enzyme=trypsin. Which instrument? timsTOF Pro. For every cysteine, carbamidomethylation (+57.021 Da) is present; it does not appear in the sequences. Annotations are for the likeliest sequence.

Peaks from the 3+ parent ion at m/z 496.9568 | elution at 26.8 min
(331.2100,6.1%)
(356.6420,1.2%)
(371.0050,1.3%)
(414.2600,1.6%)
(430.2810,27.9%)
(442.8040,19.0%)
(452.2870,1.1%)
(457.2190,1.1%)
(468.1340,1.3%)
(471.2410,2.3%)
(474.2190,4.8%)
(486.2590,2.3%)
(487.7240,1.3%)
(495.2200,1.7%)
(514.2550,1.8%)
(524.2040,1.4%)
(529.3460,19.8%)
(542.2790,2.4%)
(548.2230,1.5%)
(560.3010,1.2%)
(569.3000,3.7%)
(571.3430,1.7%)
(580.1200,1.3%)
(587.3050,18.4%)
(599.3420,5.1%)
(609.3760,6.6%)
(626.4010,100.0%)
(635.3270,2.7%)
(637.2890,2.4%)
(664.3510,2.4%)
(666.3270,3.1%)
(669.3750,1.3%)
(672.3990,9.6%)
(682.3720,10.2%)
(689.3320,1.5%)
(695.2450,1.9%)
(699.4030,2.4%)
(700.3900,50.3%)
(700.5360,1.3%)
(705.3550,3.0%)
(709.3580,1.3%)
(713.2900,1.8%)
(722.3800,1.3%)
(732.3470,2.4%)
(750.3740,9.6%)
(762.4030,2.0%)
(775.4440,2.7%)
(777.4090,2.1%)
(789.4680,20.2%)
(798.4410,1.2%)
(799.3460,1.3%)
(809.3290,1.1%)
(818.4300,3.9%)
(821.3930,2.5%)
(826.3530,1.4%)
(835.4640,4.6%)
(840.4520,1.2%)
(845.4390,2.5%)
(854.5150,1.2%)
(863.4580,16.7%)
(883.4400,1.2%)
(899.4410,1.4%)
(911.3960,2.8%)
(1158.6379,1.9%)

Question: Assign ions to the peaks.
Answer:
y3 +VGR	331.2100
y4 +V	430.2810
y5 +V	529.3460
y6 +P	626.4010
y7 +Y	789.4680
b4	474.2190
b5 +L	587.3050
b6 +I	700.3900
b7 +Y	863.4580
b10 +PVV	1158.6379
y6-17	609.3760
b5-18	569.3000
b6-18	682.3720
b7-18	845.4390
a6	672.3990
a7	835.4640
int(PVVVG)	452.2870
int(KEDL)	486.2590

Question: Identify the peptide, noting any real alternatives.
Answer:
  TKEDLIYPVVVGR (near certain, 99%)

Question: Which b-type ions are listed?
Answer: b4, b5, b6, b7 and b10.

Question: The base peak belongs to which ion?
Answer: m/z 626.4010 is due to y6, that is, the last 6 residues (PVVVGR), charge 1+.

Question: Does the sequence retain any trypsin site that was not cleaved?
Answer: 1, located after K2.

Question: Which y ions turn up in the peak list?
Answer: y3, y4, y5, y6 and y7.